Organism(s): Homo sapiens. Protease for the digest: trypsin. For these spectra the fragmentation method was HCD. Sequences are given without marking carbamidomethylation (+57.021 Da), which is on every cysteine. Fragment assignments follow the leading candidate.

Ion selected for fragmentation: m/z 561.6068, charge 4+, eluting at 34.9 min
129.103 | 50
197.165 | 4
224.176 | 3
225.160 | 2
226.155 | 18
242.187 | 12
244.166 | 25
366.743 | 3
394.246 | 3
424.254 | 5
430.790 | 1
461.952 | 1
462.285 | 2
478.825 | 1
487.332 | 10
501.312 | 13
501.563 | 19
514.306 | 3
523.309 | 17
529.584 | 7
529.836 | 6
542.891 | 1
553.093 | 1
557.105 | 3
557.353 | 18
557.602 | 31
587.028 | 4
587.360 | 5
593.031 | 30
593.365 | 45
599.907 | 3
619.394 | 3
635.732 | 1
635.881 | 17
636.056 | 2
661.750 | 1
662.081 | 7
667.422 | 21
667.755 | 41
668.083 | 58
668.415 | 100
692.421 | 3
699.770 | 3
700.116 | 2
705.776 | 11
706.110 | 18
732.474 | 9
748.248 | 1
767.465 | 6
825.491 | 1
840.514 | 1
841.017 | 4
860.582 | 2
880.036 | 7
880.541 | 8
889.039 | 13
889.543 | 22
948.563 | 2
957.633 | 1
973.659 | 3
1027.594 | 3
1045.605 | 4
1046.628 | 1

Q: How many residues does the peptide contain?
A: Peptide length = 21 residues.

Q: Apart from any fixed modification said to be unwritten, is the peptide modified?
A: No, none.

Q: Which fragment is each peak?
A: y2+ (244.166) | y9+ (948.563) | y10+ (1045.605) | y10++ (523.309) | y11++ (587.360) | y12++ (635.881) | y12+++ (424.254) | y13++ (692.421) | y13+++ (461.952) | y16++ (840.514) | y17++ (889.039) | y17+++ (593.031) | y18+++ (635.732) | y19+++ (668.083) | y19++++ (501.312) | y20+++ (705.776) | y20++++ (529.584) | b2+ (242.187) | b7+ (732.474) | b7++ (366.743) | b8+ (860.582) | b8++ (430.790) | b9+ (973.659) | b9++ (487.332) | b11++ (599.907) | b19+++ (667.422) | b20+++ (699.770) | y1-H2O+ (129.103) | y2-H2O+ (226.155) | y10-H2O+ (1027.594) | y10-H2O++ (514.306) | y17-H2O++ (880.036) | y17-NH3++ (880.541) | b2-H2O+ (224.176) | b2-NH3+ (225.160) | b9-NH3++ (478.825) | prec-H2O++++ (557.105) | prec-NH3++++ (557.353) | int. KPPA (394.246) | int. PKPPAK (619.394) | y19++++ M+1 (501.563) | y20++++ M+1 (529.836) | prec-NH3++++ M+1 (557.602) | y17+++ M+1 (593.365) | b19+++ M+1 (667.755) | y19+++ M+1 (668.415) | y20+++ M+1 (706.110) | y17++ M+1 (889.543)

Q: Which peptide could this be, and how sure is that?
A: {"KLPKPPAKLPKPPVGPKPEPK": 0.99}